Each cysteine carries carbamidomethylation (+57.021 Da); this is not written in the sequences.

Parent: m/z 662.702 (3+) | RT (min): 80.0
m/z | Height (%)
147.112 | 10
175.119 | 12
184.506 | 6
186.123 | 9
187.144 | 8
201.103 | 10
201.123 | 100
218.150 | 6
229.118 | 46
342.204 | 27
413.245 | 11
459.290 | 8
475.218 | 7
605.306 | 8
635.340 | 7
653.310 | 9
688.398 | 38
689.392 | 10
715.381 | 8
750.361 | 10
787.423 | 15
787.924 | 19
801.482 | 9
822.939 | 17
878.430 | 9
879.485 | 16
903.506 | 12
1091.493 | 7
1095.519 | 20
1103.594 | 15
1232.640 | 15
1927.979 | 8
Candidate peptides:
- DILAGGKVEGGSTITQQLAK, 99%
Formula: C85H148N24O30 | Calculated monoisotopic mass: 1985.0793 Da | Intensity explained: 70% | Protein match: Penicillin-binding protein 1 (BATR1942_02680, A0ABN3Z7L4) | Location: 108-127 | Protein's organism: Bacillus atrophaeus
Marked peaks:
* 147.112 = y(1)
* 186.123 = int GK
* 201.123 = a(2)
* 218.150 = y(2)
* 229.118 = b(2)
* 342.204 = b(3)
* 413.245 = b(4)
* 459.290 = y(4)
* 688.398 = y(6)
* 787.423 = y(16)^2
* 787.924 = y(16)^2 13C
* 801.482 = y(7)
* 822.939 = y(17)^2
* 879.485 = y(18)^2
* 1103.594 = y(11)
* 1232.640 = y(12)

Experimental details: The sample comes from Bacillus atrophaeus ATCC 9372. Sample conditions: strain: ATCC 9372; material: spores; extract: SDS-PAGE single band, trypsin digest. Proteolysis was carried out with trypsin. Acquired on Q Exactive HF.